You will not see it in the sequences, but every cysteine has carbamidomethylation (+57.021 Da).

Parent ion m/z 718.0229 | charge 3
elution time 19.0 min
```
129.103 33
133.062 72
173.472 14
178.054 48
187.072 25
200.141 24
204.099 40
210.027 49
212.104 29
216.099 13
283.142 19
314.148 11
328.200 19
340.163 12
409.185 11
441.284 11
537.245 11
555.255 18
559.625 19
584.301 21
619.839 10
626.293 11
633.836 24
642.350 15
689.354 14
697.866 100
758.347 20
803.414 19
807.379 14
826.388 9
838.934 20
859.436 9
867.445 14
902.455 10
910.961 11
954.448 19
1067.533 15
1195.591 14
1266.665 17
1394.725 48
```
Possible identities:
* AKQIFGAEHANVQPNAGSQAN, probability 99%
Mods: none
Error: +0.5 ppm
Cleavages seen: 12 of 20
Source protein: Serine hydroxymethyltransferase (glyA, A0A2C9CE24)
Protein positions: 78-98
Organism: Kuenenia stuttgartiensis
Precursor neutral mass: 2151.047 Da
Peptide ends: one end was not made by the enzyme
Matched peaks: {"133.062": "y1", "187.072": "y2-NH3", "200.141": "b2", "204.099": "y2", "212.104": "int PN", "216.099": "int SQ", "283.142": "int PNA", "314.148": "y3-H2O", "328.200": "b3", "340.163": "int QPN", "409.185": "int AEHA", "441.284": "b4", "555.255": "int PNAGSQ", "584.301": "b11++", "633.836": "b12++", "689.354": "b13-NH3++", "697.866": "b13++", "758.347": "y8", "803.414": "b15++", "838.934": "b16++", "867.445": "b17++", "902.455": "b18-NH3++", "910.961": "b18++", "1266.665": "b12", "1394.725": "b13"}

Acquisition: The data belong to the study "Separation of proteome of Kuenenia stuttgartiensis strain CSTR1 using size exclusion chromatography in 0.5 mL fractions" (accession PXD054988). The origin of the sample is Candidatus Kuenenia stuttgartensis. Sample details: run type: fraction series; strain: CSTR1; material: cell extract; extract: size exclusion fraction F17 (0.5 mL); fraction: F17. Proteolytic enzyme: trypsin. Tandem mass spectra were obtained on Orbitrap Fusion by means of HCD fragmentation.